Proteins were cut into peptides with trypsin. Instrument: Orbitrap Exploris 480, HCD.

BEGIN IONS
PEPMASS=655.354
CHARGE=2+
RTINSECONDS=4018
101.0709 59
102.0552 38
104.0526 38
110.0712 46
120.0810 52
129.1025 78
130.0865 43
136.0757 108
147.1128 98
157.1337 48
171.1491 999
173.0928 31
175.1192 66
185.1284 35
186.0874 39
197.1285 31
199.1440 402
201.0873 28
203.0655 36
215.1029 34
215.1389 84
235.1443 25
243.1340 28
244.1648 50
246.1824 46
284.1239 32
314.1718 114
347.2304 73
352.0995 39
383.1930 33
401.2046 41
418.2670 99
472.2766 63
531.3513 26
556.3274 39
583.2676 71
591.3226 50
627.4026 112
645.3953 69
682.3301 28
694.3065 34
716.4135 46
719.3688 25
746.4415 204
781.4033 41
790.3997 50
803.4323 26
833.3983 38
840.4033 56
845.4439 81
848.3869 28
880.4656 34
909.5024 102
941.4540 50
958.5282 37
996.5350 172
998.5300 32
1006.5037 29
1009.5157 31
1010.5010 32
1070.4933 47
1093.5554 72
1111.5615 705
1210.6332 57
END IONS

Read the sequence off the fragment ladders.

Precursor m/z = 655.354, charge = 2+, neutral mass = 1308.693 Da.

y ladder (C-terminus first), start = water + proton (19.018):
y1 147.1128: +128.0950 = K
y2 246.1824: +99.0696 = V
y3 347.2304: +101.0480 = T
y4 418.2670: +71.0366 = A
y5 531.3513: +113.0843 = L/I
y6 645.3953: +114.0440 = N
y7 746.4415: +101.0462 = T
y8 909.5024: +163.0609 = Y
y9 996.5350: +87.0326 = S
y10 1111.5615: +115.0265 = D
y11 1210.6332: +99.0717 = V
Gap from the last y ion to MH+: 99.07 = V

With a proton (1.007) as the starting point, the b ladder from the N-terminus reads:
b2 199.1440: +198.1367 = a gap consistent with V + V
b3 314.1718: +115.0278 = D
b4 401.2046: +87.0328 = S

Peptide match VVDSYTNIATVK; calc. mass 1308.693 Da. The ladders do not distinguish L from I.

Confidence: very strong
Fragment ions: 129.1025 -> y1-H2O | 130.0865 -> y1-NH3 | 136.0757 -> Imm-Y | 147.1128 -> y1 | 157.1337 -> int IA-CO | 171.1491 -> a2 | 173.0928 -> int AT | 185.1284 -> int IA | 199.1440 -> b2 | 203.0655 -> int DS | 215.1029 -> int VD | 246.1824 -> y2 | 314.1718 -> b3 | 347.2304 -> y3 | 383.1930 -> b4-H2O | 401.2046 -> b4 | 418.2670 -> y4 | 531.3513 -> y5 | 645.3953 -> y6 | 746.4415 -> y7 | 909.5024 -> y8 | 996.5350 -> y9 | 1093.5554 -> y10-H2O | 1111.5615 -> y10 | 1210.6332 -> y11